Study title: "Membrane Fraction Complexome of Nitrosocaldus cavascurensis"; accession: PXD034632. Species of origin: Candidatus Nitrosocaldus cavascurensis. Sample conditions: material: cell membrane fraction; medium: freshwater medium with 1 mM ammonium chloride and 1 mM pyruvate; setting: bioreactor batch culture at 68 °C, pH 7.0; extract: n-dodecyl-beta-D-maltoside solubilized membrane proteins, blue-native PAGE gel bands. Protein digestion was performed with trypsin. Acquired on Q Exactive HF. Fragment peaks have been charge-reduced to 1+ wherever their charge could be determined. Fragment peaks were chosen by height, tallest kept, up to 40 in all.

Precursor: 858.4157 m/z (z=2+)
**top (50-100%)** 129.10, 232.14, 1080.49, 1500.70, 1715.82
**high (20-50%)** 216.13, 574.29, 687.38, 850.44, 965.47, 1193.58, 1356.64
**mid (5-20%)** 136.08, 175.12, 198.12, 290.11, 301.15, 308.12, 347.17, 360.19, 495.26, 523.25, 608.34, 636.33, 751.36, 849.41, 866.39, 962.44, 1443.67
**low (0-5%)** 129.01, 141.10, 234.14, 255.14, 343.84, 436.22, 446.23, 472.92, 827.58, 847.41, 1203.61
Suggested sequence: SKGSYIDDYLGAVN[Deamidated]GR
Reliability: 99%
Modified residues: deamidation on N14 | Chemical formula: C74H114N20O27 | Monoisotopic mass: 1714.8162 Da | Intensity explained: 86% | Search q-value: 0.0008 | Protein match: Putative subtilase family protein (NCAV_0189, A0A2K5AP55) | Residues: 467-482 | Organism: Candidatus Nitrosocaldus | Precursor neutral mass: 1714.817 Da
Peak assignments: p at 1715.82 | y(14) at 1500.70 | y(10) at 1080.49 | y(2) at 232.14 | y(8) at 850.44 | y(6) at 574.29 | y(11) at 1193.58 | y(9) at 965.47 | y(7) at 687.38 | b(2) at 216.13 | y(12) at 1356.64 | y(13) at 1443.67 | y(3) at 347.17 | Imm-Y at 136.08 | b(8) at 866.39 | b(6) at 636.33 | b(5) at 523.25 | y(1) at 175.12 | b(2)-H2O at 198.12 | internal GSY at 308.12 | internal GSY-H2O at 290.11 | a(6) at 608.34 | a(5) at 495.26 | p-H2O^2 at 849.41 | b(7) at 751.36 | b(4) at 360.19 | y(4) at 446.23 | b(3)-H2O at 255.14 | internal KGSY at 436.22